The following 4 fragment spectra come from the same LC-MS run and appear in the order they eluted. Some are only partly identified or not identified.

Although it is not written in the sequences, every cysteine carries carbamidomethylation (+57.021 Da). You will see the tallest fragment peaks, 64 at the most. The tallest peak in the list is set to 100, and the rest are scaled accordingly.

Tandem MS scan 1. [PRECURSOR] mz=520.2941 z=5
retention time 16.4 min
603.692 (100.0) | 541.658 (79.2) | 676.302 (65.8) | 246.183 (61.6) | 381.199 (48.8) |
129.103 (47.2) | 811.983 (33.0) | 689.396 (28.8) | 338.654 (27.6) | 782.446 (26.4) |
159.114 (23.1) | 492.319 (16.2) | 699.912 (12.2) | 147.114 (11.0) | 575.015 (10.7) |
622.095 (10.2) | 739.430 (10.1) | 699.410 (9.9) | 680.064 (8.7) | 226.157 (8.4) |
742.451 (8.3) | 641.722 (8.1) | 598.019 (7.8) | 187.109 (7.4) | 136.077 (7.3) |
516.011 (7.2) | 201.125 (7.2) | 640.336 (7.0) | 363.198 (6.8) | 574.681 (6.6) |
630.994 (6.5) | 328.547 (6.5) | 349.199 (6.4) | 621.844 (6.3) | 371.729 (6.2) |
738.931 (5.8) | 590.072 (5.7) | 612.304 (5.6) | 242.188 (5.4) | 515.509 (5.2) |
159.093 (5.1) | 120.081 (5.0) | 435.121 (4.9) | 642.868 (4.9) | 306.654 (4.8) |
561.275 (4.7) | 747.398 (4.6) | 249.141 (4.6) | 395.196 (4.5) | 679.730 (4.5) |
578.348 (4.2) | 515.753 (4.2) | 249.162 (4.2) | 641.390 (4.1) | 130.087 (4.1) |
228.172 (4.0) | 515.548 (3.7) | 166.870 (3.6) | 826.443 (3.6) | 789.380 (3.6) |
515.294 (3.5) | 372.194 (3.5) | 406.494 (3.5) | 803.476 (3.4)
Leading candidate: IKGDM(+15.99)DISVPKLEGDLKGPKVDVK
P(correct): 99%
Explained peaks:
m/z 147.114: y1 +K
m/z 246.183: y2 +V
m/z 742.451: y7
m/z 371.729: y7²⁺
m/z 492.319: y9²⁺ +LK
m/z 328.547: y9³⁺
m/z 578.348: y11²⁺ +GD
m/z 642.868: y12²⁺ +E
m/z 699.410: y13²⁺ +L
m/z 811.983: y15²⁺ +PK
m/z 541.658: y15³⁺
m/z 574.681: y16³⁺ +V
m/z 603.692: y17³⁺ +S
m/z 641.390: y18³⁺ +I
m/z 679.730: y19³⁺ +D
m/z 242.188: b2 +IK
m/z 561.275: b5 +GDM(+15.99)
m/z 676.302: b6 +D
m/z 338.654: b6²⁺
m/z 789.380: b7 +I
m/z 395.196: b7²⁺
m/z 129.103: y1-H2O
m/z 130.087: y1-NH3
m/z 228.172: y2-H2O
m/z 803.476: y15-NH3²⁺
m/z 612.304: b6-CH4SO
m/z 159.114: internal SV-CO
m/z 187.109: internal SV
m/z 201.125: internal IS
m/z 226.157: internal PK
m/z 435.121: internal GDM(+15.99)D
m/z 640.336: internal PKLEGD
m/z 575.015: y16³⁺ isotope
m/z 641.722: y18³⁺ isotope
m/z 680.064: y19³⁺ isotope
m/z 699.912: y13²⁺ isotope

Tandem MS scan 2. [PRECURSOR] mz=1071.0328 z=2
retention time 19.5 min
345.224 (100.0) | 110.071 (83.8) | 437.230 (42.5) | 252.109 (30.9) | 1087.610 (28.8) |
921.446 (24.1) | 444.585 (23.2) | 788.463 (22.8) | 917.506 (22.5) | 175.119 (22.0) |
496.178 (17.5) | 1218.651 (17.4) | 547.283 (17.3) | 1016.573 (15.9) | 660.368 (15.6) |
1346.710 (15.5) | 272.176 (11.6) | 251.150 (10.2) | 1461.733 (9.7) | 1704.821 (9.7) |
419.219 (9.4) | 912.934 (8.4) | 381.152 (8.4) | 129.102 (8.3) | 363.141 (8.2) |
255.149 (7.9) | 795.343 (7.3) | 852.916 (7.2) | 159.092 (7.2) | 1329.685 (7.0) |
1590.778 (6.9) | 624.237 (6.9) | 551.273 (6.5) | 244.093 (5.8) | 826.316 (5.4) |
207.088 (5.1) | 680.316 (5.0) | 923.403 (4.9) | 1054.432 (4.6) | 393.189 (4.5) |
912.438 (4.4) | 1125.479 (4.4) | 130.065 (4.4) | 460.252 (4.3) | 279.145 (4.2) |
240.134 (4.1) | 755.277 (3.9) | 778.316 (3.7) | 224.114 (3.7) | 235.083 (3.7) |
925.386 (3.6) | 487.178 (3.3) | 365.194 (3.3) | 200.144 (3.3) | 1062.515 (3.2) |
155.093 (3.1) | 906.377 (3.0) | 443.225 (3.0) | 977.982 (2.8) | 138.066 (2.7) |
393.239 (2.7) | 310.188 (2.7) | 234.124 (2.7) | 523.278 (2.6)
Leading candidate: WLHNEDQMAVEKLSDGIR
P(correct): 99%
Explained peaks:
m/z 175.119: y1 +R
m/z 345.224: y3 +GI
m/z 460.252: y4 +D
m/z 547.283: y5 +S
m/z 660.368: y6 +L
m/z 788.463: y7 +K
m/z 917.506: y8 +E
m/z 1016.573: y9 +V
m/z 1087.610: y10 +A
m/z 1218.651: y11 +M
m/z 1346.710: y12 +Q
m/z 1461.733: y13 +D
m/z 1590.778: y14 +E
m/z 1704.821: y15 +N
m/z 852.916: y15²⁺
m/z 921.446: y16²⁺ +H
m/z 977.982: y17²⁺ +L
m/z 437.230: b3 +WLH
m/z 551.273: b4 +N
m/z 680.316: b5 +E
m/z 795.343: b6 +D
m/z 923.403: b7 +Q
m/z 1054.432: b8 +M
m/z 1125.479: b9 +A
m/z 443.225: y4-NH3
m/z 1329.685: y12-NH3
m/z 912.438: y16-H2O²⁺
m/z 912.934: y16-NH3²⁺
m/z 419.219: b3-H2O
m/z 778.316: b6-NH3
m/z 906.377: b7-NH3
m/z 272.176: a2
m/z 523.278: a4
m/z 1062.515: prec-NH3²⁺
m/z 224.114: internal HN-CO
m/z 244.093: internal NE
m/z 251.150: internal LH
m/z 252.109: internal HN
m/z 363.141: internal HNE-H2O
m/z 365.194: internal LHN
m/z 381.152: internal HNE
m/z 487.178: internal NEDQ
m/z 496.178: internal HNED
m/z 110.071: imm(H)
m/z 159.092: imm(W)

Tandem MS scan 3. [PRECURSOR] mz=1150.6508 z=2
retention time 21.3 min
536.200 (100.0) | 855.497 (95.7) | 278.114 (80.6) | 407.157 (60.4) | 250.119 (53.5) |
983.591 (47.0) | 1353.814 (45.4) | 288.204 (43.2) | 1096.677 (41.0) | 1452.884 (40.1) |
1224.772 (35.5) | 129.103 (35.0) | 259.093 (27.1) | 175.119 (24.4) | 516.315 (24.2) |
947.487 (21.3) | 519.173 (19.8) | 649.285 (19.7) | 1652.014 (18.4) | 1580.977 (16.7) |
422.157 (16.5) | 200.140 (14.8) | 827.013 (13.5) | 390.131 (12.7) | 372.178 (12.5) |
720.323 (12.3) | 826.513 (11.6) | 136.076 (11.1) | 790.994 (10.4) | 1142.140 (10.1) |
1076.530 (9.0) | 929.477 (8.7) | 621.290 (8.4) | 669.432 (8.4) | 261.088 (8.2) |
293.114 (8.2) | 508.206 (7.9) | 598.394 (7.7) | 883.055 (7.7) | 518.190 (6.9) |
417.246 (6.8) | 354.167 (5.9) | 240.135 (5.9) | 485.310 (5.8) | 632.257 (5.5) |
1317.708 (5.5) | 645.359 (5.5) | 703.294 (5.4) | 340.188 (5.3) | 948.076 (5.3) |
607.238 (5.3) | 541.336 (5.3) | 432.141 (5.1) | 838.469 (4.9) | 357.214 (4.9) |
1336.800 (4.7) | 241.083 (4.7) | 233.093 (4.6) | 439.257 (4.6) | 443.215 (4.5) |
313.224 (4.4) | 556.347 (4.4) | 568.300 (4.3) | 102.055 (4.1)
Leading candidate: NYEEIAKVEKLKPLEVELR
P(correct): 99%
Explained peaks:
m/z 175.119: y1 +R
m/z 288.204: y2 +L
m/z 417.246: y3 +E
m/z 516.315: y4 +V
m/z 645.359: y5 +E
m/z 855.497: y7 +PL
m/z 983.591: y8 +K
m/z 1096.677: y9 +L
m/z 1224.772: y10 +K
m/z 1353.814: y11 +E
m/z 1452.884: y12 +V
m/z 1580.977: y13 +K
m/z 790.994: y13²⁺
m/z 1652.014: y14 +A
m/z 826.513: y14²⁺
m/z 883.055: y15²⁺ +I
m/z 278.114: b2 +NY
m/z 407.157: b3 +E
m/z 536.200: b4 +E
m/z 649.285: b5 +I
m/z 720.323: b6 +A
m/z 947.487: b8 +KV
m/z 1076.530: b9 +E
m/z 1317.708: b11 +KL
m/z 838.469: y7-NH3
m/z 1336.800: y11-NH3
m/z 261.088: b2-NH3
m/z 390.131: b3-NH3
m/z 518.190: b4-H2O
m/z 519.173: b4-NH3
m/z 632.257: b5-NH3
m/z 703.294: b6-NH3
m/z 929.477: b8-H2O
m/z 250.119: a2
m/z 508.206: a4
m/z 621.290: a5
m/z 1142.140: prec-NH3²⁺
m/z 200.140: internal AK
m/z 241.083: internal EE-H2O
m/z 259.093: internal EE
m/z 293.114: internal YE
m/z 313.224: internal IAK
m/z 340.188: internal PLE
m/z 354.167: internal EEI-H2O
m/z 357.214: internal KVE
m/z 372.178: internal EEI
m/z 422.157: internal YEE
m/z 439.257: internal PLEV
m/z 443.215: internal EEIA
m/z 485.310: internal KVEK
m/z 568.300: internal PLEVE
m/z 102.055: imm(E)
m/z 136.076: imm(Y)
m/z 827.013: y14²⁺ isotope

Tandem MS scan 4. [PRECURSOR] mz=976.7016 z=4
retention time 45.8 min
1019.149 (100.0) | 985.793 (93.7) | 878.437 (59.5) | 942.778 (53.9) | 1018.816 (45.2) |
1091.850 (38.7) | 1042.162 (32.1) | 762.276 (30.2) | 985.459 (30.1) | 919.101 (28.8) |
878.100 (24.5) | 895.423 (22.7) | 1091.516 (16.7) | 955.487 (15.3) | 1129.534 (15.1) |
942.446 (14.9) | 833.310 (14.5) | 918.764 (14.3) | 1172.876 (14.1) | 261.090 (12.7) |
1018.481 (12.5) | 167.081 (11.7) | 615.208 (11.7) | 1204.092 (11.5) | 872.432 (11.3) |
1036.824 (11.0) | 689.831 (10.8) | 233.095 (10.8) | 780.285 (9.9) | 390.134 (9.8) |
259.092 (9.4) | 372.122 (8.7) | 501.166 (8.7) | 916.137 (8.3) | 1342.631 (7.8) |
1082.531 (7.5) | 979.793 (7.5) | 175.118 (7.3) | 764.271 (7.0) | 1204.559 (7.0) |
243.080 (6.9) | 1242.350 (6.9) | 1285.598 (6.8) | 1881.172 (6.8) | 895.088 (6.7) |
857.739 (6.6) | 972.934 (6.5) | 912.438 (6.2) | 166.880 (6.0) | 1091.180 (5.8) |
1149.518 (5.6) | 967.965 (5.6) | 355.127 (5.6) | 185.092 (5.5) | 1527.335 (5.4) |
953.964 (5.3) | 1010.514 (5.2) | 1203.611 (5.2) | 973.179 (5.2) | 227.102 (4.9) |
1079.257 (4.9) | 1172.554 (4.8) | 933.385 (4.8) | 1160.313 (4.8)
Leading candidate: EMEENFAVEAANYQDTIGRLQDEIQNMKEEMAR selected as M+1
P(correct): 40%
Runners-up: EMEENFAVEAAN(+0.98)YQDTIGRLQDEIQNMKEEMAR (prob. 5%)
Explained peaks, assuming the first:
m/z 175.118: y1 +R
m/z 689.831: y11²⁺
m/z 261.090: b2 +EM
m/z 390.134: b3 +E
m/z 780.285: b6 +ENF
m/z 243.080: b2-H2O
m/z 372.122: b3-H2O
m/z 501.166: b4-H2O
m/z 615.208: b5-H2O
m/z 762.276: b6-H2O
m/z 833.310: b7-H2O
m/z 233.095: a2

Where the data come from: Taxonomy: Homo sapiens. Sample details: clinical group: histologically normal; time: fetal; material: ovary; extract: basic reversed-phase peptide fractionation; method: basic reversed-phase fractionation, LTQ Orbitrap Velos; fraction: 25. The digest was prepared with trypsin. Ions fragmented via HCD.